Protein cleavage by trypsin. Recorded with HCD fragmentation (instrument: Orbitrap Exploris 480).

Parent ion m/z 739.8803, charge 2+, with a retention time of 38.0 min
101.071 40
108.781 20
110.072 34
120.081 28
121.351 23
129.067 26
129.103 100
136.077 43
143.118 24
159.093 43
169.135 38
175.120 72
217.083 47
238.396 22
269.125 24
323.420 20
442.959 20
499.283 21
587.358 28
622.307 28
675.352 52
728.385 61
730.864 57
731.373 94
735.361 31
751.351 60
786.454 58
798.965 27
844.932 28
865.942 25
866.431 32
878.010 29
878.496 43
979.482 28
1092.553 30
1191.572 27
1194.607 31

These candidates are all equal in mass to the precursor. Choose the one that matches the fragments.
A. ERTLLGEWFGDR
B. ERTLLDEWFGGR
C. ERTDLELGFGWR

B

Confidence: very strong, 99%
Peaks accounted for:
- Imm-F, 120.081
- Imm-W, 159.093
- y1, 175.120
- b2-NH3, 269.125
- y5, 622.307
- y11^2, 675.352
- b6, 728.385
- precursor-H2O^2, 730.864
- precursor-NH3^2, 731.373
- y6, 751.351
- y8, 979.482
- y9, 1092.553